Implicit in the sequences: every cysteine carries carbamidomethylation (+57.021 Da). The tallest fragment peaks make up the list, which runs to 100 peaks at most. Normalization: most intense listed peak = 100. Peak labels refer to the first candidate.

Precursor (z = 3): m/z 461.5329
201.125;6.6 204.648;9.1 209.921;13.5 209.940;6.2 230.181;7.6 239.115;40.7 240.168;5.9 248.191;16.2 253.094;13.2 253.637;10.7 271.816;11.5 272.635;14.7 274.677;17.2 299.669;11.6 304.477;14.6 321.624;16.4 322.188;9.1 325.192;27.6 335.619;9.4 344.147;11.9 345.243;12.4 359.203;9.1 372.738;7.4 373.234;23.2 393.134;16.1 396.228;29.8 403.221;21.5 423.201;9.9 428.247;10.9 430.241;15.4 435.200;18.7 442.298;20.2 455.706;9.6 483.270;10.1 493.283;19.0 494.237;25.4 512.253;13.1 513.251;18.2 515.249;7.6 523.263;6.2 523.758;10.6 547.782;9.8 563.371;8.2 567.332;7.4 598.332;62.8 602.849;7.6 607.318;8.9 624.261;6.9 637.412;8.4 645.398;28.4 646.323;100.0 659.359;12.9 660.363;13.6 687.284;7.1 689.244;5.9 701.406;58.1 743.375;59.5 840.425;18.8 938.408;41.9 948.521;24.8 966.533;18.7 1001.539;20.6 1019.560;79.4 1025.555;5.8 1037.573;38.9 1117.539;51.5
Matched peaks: 359.203 = y3 +PSR, 430.241 = y4 +A, 598.332 = y6 +PA, 299.669 = y6^2, 253.094 = b2 +HD, 335.619 = b5^2 +S[Phospho]LH, 393.134 = b6^2 +D, 483.270 = y5-H2O, 435.200 = b4-H3PO4, 687.284 = b6-H3PO4, 344.147 = b6-H3PO4^2
Proposed peptides:
#1 HDS[Phospho]LHDPAAPSR (prob. 90%)
Modifications: phosphorylation on S3; Calculated mass: 1381.5776 Da; Mass error: -0.5 ppm; Explained intensity: 14%; Bonds covered: 5 of 11; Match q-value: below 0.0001; Protein match: Ankyrin repeat and SAM domain-containing protein 1A (ANKS1A, Q92625); Protein positions: 885-896; Neutral mass: 1381.577 Da; Residues whose order the peaks leave open: H1-D2, S3-H5, P7-A8, P10-R12

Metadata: In terms of species, the sample is from Homo sapiens. Protein digestion was performed with trypsin. The instrument in this experiment was Q Exactive HF-X. The software merged each recognised isotope cluster into one peak at charge 1.